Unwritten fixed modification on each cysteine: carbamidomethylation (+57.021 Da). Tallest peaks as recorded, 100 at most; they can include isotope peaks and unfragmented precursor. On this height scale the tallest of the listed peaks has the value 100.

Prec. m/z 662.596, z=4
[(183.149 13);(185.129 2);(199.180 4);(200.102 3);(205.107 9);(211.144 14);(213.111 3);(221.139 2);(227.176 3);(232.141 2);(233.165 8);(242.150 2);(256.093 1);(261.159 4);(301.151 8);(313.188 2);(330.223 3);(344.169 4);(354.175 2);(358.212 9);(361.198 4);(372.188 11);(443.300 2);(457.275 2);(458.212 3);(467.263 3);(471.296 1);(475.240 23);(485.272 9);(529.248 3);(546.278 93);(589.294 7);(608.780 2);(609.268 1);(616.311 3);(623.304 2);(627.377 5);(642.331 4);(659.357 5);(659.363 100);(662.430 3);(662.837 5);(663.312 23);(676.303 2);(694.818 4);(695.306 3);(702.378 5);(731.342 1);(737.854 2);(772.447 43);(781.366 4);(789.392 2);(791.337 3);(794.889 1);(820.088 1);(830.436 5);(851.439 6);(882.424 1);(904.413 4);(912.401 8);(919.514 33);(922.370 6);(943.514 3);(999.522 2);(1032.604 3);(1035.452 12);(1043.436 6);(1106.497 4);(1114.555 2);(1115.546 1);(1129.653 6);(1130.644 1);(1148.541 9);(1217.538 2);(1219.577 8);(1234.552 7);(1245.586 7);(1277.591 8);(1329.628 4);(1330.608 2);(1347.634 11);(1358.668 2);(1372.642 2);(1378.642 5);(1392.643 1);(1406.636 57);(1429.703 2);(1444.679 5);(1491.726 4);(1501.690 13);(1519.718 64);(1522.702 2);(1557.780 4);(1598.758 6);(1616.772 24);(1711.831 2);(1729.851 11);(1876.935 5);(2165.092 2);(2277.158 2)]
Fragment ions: y2 +WR = 361.198, y3 +N = 475.240, y4 +A = 546.278, y5 +I = 659.363, y6 +I = 772.447, y7 +F = 919.514, y8 +L = 1032.604, y9 +P = 1129.653, b3 +TAQ = 301.151, b4 +A = 372.188, b5 +L = 485.272, b6 +M = 616.311, b7 +D = 731.342, b10 +FNR = 1148.541, b11 +E = 1277.591, y2-17 = 344.169, y3-17 = 458.212, y4-17 = 529.248, y5-17 = 642.331, b4-18 = 354.175, b5-18 = 467.263, b12-17^2 = 694.818, b14-17 = 1598.758, b15-17 = 1711.831, a5 = 457.275, internal-LP-28 = 183.149, internal-AL = 185.129, internal-II-28 = 199.180, internal-AQ = 200.102, internal-LP = 211.144, internal-II = 227.176, internal-LF-28 = 233.165, internal-QL = 242.150, internal-LF = 261.159, internal-QAL = 313.188, internal-PLF = 358.212, internal-LPLF = 471.296
Interpretation: TAQALMDFNREQLPLFIIANWR (prob. 90%)
Backbone bonds with an ion: 15 of 21; Measured neutral mass: 2646.355 Da; Order not shown by the fragments: T1-Q3, F8-R10, Q12-L13, W21-R22

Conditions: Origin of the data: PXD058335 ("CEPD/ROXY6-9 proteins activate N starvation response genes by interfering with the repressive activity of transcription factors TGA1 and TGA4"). Source organism: Arabidopsis thaliana. Roots labeled with 150 µM biotin for 1 h; streptavidin bead enrichment of biotinylated proteins, SDS-PAGE in-gel trypsin digest, C18 StageTip cleanup; nanoLC-MS/MS on Q Exactive HF, DDA top10 HCD. Sample conditions: strain: Col-0; material: root; treatment: biotin 150 µM, 1 h; extract: streptavidin pull-down of biotinylated proteins. For digestion, trypsin was used. The instrument in this experiment was Q Exactive HF. Note that fragments of known charge are reported as if singly charged.